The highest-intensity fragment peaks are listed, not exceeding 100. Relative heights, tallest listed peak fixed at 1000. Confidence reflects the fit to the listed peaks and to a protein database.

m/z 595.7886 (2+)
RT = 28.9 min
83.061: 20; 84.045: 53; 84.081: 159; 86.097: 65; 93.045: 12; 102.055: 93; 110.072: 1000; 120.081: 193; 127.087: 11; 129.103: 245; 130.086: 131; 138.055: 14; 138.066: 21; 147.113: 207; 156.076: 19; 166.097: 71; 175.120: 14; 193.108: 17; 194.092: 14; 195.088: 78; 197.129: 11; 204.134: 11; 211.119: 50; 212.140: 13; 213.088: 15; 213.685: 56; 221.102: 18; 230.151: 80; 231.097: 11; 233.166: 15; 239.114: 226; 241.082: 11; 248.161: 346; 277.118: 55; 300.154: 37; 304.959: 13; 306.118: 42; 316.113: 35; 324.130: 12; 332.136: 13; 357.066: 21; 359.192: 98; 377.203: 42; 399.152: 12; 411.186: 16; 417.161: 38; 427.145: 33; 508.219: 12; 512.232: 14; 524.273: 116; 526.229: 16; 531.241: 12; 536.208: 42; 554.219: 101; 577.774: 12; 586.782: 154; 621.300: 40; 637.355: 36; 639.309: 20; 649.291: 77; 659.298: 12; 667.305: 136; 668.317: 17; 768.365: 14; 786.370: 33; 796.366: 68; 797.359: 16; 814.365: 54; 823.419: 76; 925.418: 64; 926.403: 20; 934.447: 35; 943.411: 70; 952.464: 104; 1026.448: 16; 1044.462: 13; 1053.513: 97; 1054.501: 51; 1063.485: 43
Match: HTEGEIFETK (very high)
Modifications: none; Formula: C52H79N13O19; Intensity explained: 84%; Cleavages seen: 8 of 9; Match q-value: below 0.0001; Protein match: Large ribosomal subunit protein eL6 (DPMN_010615, A0A9D4RZ92); Position in protein: 150-159; Organism: Dreissena polymorpha; Measured neutral mass: 1189.563 Da
Matched peaks: {"imm E-18": 84.045, "imm K-17": 84.081, "imm L/I": 86.097, "imm E": 102.055, "imm H": 110.072, "imm F": 120.081, "y1-18": 129.103, "y1-17": 130.086, "y1": 147.113, "a2": 211.119, "internal TE-18": 213.088, "b2-18": 221.102, "y2-18": 230.151, "internal TE": 231.097, "b2": 239.114, "y2": 248.161, "internal FE": 277.118, "internal GEI": 300.154, "internal EGE": 316.113, "y3-18": 359.192, "y3": 377.203, "internal TEGE": 417.161, "y4": 524.273, "a5": 526.229, "b5-18": 536.208, "b5": 554.219, "precursor-18(2+)": 586.782, "y5": 637.355, "a6": 639.309, "b6-18": 649.291, "b6": 667.305, "b7-18": 796.366, "b7": 814.365, "y7": 823.419, "b8-18": 925.418, "y8-18": 934.447, "b8": 943.411, "y8": 952.464, "b9-18": 1026.448, "b9": 1044.462, "y9": 1053.513}

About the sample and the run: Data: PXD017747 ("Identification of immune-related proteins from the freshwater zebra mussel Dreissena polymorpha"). This one is from Dreissena polymorpha. Cleaved with trypsin. Spectrometer: Q Exactive HF.